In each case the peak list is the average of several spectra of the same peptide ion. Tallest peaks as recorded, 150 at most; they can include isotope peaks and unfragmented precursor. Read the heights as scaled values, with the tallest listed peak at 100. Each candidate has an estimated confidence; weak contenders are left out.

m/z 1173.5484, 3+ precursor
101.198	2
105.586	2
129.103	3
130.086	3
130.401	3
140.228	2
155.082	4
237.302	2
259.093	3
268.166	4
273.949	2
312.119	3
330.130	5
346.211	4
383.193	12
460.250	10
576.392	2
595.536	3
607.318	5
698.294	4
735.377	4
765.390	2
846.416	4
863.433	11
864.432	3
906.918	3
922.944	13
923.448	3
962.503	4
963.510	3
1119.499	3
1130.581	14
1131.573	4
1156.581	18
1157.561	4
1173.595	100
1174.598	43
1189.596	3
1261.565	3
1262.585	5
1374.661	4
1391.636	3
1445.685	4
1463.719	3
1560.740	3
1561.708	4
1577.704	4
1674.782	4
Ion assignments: 346.21 is y3 +AQK, 460.25 is y4 +N, 607.32 is y5 +F, 735.38 is y6 +Q, 863.43 is y7 +Q, 962.50 is y8 +V, 1262.59 is y11 +DAN, 1391.64 is y12 +E, 1577.70 is y14 +DA, 922.94 is y17++ +PGI, 259.09 is b2 +EE, 330.13 is b3 +A, 1261.57 is b11, 1374.66 is b12 +L, 1445.69 is b13 +A, 1560.74 is b14 +D, 1674.78 is b15 +N, 129.10 is y1-H2O, 130.09 is y1-NH3, 846.42 is y7-NH3, 1130.58 is y10-NH3, 312.12 is b3-H2O, 155.08 is internal PG, 268.17 is internal PGI, 383.19 is internal PGID, 864.43 is y7 13C, 923.45 is y17++ 13C, 963.51 is y8 13C, 1131.57 is y10-NH3 13C
Candidates, best first:
1. EEAIDAAREEFLADNPGIDAEDANVQQFNAQK - confident, 99%
Calculated mass: 3517.6233 Da; Intensity explained: 42%; Protein: Acidic protein MsyB (msyB, P25738); Order not shown by the fragments: I4-F11, P16-I18, D19-A20, D22-N24, A30-K32

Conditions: Organism of origin: Escherichia coli. Ions fragmented via HCD.